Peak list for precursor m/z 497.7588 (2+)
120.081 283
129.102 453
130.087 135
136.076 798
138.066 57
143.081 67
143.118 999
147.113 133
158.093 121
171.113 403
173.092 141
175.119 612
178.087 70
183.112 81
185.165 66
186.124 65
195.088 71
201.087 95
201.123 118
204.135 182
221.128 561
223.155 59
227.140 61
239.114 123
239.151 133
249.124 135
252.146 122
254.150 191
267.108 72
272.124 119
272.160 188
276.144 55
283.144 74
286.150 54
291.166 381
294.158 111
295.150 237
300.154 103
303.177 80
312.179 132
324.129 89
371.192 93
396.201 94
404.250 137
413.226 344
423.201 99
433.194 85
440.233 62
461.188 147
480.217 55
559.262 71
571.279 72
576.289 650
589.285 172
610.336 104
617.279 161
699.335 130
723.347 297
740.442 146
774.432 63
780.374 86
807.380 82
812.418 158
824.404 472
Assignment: AVTFYTHR, high, 99%
Chemical formula: C46H67N13O12
Precursor error: -0.2 ppm
Share of listed intensity explained: 57%
Protein's organism: Proteus mirabilis
Stretches of unproven order: A1-V2
Matched peaks: 143.118 -> a2, 136.076 -> immonium Y, 576.289 -> y4, 175.119 -> y1, 221.128 -> int TF-CO, 824.404 -> y6, 171.113 -> b2, 413.226 -> y3, 120.081 -> immonium F, 295.150 -> y2-NH3, 254.150 -> b3-H2O, 272.160 -> b3, 249.124 -> int TF, 312.179 -> y2, 239.114 -> int TH, 158.093 -> y1-NH3, 201.123 -> int VT, 396.201 -> y3-NH3, 807.380 -> y6-NH3, 183.112 -> int VT-H2O, 559.262 -> y4-NH3
Probably co-isolated: GVHEGHVAAEVISGK [z=3] - 147.113 -> y1, 204.135 -> y2, 291.166 -> y3, 294.158 -> b3, 404.250 -> y4, 423.201 -> b4, 480.217 -> b5, 617.279 -> b6, 774.432 -> y8

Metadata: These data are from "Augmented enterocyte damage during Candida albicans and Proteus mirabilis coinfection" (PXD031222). The study's record names Candida albicans and Proteus mirabilis HI4320. Conditions of this sample: strain: HI4320; medium: KBM cell culture medium; treatment: none (unconditioned medium); time: 5 h. Digestion of the proteins employed trypsin. Instrument = Q Exactive HF.